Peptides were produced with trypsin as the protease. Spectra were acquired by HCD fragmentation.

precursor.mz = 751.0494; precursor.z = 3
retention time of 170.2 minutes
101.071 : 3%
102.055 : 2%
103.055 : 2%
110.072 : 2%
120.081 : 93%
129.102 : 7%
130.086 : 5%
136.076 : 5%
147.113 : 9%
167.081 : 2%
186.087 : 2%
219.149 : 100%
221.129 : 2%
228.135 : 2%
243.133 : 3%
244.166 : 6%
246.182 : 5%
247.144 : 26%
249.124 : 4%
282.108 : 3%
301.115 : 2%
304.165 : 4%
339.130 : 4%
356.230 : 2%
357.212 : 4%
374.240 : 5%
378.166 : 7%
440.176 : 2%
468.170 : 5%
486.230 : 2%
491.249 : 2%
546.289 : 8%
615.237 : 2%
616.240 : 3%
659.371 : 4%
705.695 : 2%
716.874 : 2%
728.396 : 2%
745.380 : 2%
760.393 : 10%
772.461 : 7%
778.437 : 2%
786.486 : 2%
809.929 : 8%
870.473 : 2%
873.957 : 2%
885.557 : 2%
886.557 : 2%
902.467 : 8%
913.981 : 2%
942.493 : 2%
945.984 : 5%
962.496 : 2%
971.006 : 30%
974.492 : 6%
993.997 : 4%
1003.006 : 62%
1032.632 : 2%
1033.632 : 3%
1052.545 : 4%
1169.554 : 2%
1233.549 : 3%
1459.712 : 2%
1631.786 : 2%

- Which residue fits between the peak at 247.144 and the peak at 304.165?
  Here the gap is 57.021, a match for glycine (G) with its residue mass of 57.021.

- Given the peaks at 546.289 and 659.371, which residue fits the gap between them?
  Difference 113.082, in line with leucine or isoleucine (L/I) (residue mass 113.084).

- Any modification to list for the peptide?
  Yes. Modification(s): oxidation on M13.

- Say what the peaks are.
  y1: 147.113
y2: 246.182
y3: 374.240
y5: 546.289
y6: 659.371
y7: 772.461
y12++: 716.874
y13++: 760.393
y14++: 809.929
y15++: 873.957
y16++: 902.467
y17++: 945.984
y18++: 974.492
y19++: 1003.006
y20++: 1052.545
b2: 247.144
b3: 304.165
y1-H2O: 129.102
y1-NH3: 130.086
y3-H2O: 356.230
y3-NH3: 357.212
y13-CH4SO++: 728.396
y16-CH4SO++: 870.473
y17-CH4SO++: 913.981
y18-CH4SO++: 942.493
y19-CH4SO++: 971.006
y19-H2O++: 993.997
a2: 219.149
precursor-NH3+++: 745.380
internal-GQ: 186.087
internal-QV: 228.135
internal-GDQ: 301.115
imm(Q): 101.071
imm(E): 102.055
imm(F): 120.081

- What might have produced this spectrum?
  FVGGSGQVSERIM[Oxidation]DLLGDQVK (firm, 99%)

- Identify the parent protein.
  Amine oxidase [flavin-containing] A (MAOA, P21397), residues 219 to 239.